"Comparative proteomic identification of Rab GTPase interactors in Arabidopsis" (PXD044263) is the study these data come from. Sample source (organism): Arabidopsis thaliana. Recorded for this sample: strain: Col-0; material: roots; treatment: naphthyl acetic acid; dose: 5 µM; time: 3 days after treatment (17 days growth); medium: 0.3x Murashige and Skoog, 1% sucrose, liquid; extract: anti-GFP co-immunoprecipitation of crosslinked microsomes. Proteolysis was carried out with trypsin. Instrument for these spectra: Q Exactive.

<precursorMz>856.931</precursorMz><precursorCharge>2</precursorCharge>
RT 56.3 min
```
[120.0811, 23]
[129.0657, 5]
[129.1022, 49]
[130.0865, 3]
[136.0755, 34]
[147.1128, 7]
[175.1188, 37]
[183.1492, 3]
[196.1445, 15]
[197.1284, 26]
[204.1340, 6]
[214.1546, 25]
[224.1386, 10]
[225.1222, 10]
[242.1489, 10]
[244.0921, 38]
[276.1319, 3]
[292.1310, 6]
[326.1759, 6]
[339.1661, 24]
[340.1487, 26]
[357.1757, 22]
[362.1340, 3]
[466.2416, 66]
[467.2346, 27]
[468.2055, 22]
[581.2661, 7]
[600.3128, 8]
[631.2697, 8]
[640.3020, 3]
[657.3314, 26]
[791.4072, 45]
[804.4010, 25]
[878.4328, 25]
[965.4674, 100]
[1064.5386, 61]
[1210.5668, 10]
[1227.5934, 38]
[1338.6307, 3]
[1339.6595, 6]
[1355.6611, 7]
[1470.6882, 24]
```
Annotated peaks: 129.10 [y1-H2O] | 657.33 [y7] | 804.40 [y8] | 120.08 [immonium F] | 1210.57 [y11] | 600.31 [y6] | 147.11 [y1] | 204.13 [y2] | 640.30 [y7-NH3] | 1338.63 [y12] | 130.09 [y1-NH3]
Proposed peptide: KVFQC[Carbamidomethyl]FVFGPNNAGK (prob. 90%)
Share of listed intensity explained: 18%
Bonds covered: 7 of 14
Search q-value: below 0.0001
Observed mass: 1711.847 Da